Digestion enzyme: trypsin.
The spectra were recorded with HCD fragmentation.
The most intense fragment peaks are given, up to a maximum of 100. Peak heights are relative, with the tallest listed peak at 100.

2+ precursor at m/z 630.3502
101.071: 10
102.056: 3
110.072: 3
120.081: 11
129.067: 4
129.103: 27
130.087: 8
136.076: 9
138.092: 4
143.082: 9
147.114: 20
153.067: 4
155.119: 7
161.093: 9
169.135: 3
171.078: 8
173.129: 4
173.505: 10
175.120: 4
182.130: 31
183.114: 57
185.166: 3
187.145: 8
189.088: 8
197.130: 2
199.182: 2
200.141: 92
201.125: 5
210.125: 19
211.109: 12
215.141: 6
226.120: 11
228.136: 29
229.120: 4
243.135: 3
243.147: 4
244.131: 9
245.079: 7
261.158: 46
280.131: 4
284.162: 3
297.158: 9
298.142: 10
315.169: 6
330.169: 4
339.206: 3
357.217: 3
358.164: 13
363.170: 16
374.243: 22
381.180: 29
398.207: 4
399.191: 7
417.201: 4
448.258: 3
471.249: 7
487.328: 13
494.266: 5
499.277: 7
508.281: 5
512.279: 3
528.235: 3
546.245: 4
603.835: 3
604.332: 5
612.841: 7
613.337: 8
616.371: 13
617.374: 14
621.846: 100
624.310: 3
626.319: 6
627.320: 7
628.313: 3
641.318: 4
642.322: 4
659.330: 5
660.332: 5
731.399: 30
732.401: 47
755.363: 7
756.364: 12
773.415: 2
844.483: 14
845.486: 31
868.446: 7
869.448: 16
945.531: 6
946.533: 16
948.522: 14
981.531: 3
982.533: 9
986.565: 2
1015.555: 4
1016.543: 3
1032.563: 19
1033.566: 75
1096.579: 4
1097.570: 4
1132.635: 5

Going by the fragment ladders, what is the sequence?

The neutral mass is 1258.686 Da for the 2+ precursor at m/z 630.3502.

y fragments, read from the C-terminus, starting with one water and one proton (19.018):
y1 147.114: +128.096 = K
y2 261.158: +114.044 = N
y3 374.243: +113.085 = L/I
y4 487.328: +113.085 = L/I
y5 616.371: +129.043 = E
y6 731.399: +115.028 = D
y7 844.483: +113.084 = L/I
y8 945.531: +101.048 = T
y9 1032.563: +87.032 = S
From the final y ion to the full peptide (MH+): 227.13 = possibly A + R, or L/I + N, or Q + V (order not shown)

b series, reading in from the N-terminus, initial value a proton (1.007):
b2 228.136: +227.129 = possibly A + R, or L/I + N, or Q + V (order not shown)
b3 315.169: +87.033 = S

Together the steps give <gap 227.129>STLDELLNK, with each open stretch written as its mass. Mass does not tell L from I, so L stands for either.

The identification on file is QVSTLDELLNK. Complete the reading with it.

QV weighs 227.127, for the gap of 227.129.
Calculated mass 1258.677 Da; observed 1258.686 Da.

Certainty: very high
Explained peaks: 200.14 is a2, 261.16 is y2, 731.40 is y6, 228.14 is b2, 129.10 is y1-H2O, 374.24 is y3, 147.11 is y1, 210.13 is b2-H2O, 1032.56 is y9, 844.48 is y7, 358.16 is int. LDE, 616.37 is y5, 487.33 is y4, 211.11 is b2-NH3, 101.07 is a1, 298.14 is b3-NH3, 297.16 is b3-H2O, 244.13 is y2-NH3, 130.09 is y1-NH3, 471.25 is int. LDEL, 399.19 is b4-NH3, 755.36 is b7-H2O, 868.45 is b8-H2O, 945.53 is y8, 626.32 is b6-H2O, 315.17 is b3, 417.20 is int. STLD, 330.17 is int. TLD, 243.15 is y2-H2O, 398.21 is b4-H2O, 512.28 is b5-NH3, 357.22 is y3-NH3, 981.53 is b9-H2O, 102.06 is immonium E